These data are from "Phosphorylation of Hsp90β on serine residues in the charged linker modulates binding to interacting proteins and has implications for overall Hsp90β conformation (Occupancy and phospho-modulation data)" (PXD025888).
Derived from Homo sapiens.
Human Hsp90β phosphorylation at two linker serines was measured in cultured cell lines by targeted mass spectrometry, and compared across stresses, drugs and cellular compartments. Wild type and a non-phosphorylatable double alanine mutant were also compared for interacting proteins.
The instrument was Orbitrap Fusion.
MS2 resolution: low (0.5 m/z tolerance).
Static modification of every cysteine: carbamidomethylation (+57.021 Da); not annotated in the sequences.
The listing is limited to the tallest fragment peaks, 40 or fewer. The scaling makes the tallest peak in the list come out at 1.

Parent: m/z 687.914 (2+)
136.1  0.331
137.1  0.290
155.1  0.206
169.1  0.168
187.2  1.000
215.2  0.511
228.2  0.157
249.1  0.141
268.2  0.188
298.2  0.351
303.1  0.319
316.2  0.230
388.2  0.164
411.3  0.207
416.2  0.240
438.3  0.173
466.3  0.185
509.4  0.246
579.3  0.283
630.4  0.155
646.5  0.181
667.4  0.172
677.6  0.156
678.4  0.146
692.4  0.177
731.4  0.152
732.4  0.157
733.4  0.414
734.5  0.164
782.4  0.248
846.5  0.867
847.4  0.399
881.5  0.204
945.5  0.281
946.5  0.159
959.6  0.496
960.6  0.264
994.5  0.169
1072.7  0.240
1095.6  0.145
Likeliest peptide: TSNLLLSHAGILK[Label:13C(6)15N(2)]
Assignment confidence: almost certain
Mods: a heavy SILAC label on K13 | Formula: C55[13C]6H107N15[15N]2O18 | Calculated mass: 1373.8122 Da
Peak annotations: y8 (846.5) | y9 (959.6) | y7 (733.4) | y8 M+1 (847.4) | b3 (303.1) | y9 M+1 (960.6) | y5 (509.4) | b4 (416.2) | y10 (1072.7) | y1 (155.1) | y2 (268.2) | y6 (646.5) | y4 (438.3) | b10 (994.5) | a4 (388.2) | y7 M+1 (734.5)